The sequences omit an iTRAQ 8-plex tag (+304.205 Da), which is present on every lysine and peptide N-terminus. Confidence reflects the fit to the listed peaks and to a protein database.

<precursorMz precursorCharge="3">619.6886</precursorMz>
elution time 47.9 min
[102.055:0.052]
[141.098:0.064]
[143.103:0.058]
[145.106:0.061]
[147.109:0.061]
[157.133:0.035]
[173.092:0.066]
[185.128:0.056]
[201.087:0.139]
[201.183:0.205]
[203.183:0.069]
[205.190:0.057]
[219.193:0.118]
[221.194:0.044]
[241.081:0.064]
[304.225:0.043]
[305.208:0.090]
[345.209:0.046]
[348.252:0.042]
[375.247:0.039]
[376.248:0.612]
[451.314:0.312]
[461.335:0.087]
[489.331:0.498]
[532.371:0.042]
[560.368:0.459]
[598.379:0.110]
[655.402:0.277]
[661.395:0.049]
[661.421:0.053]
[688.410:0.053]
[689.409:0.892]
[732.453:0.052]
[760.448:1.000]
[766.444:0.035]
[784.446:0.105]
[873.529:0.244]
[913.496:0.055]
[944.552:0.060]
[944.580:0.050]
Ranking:
  ALAEALAEEGFK (very high)
Modified residues: only the fixed ones
Formula: C70[13C]14H137N19[15N]2O25
Calculated monoisotopic mass: 1856.0505 Da
Mass error: -3.5 ppm
Matched intensity: 82%
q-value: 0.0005
Taxon: Thermococcus eurythermalis
Order taken from the database: none
Identified fragments:
- y1, 451.314
- y2, 598.379
- y3, 655.402
- y4, 784.446
- y5, 913.496
- b1, 376.248
- b2, 489.331
- b3, 560.368
- b4, 689.409
- b5, 760.448
- b6, 873.529
- y4-H2O, 766.444
- a1, 348.252
- a2, 461.335
- a3, 532.371
- a4, 661.421
- a5, 732.453
- internal LA-CO, 157.133
- internal AE-CO, 173.092
- internal LA, 185.128
- internal AE, 201.087
- E immonium, 102.055
- intact tag, 305.208

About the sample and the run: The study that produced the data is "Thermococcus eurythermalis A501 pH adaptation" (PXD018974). Species of origin: Thermococcus eurythermalis. The protease here was trypsin. Acquisition instrument: TripleTOF 5600.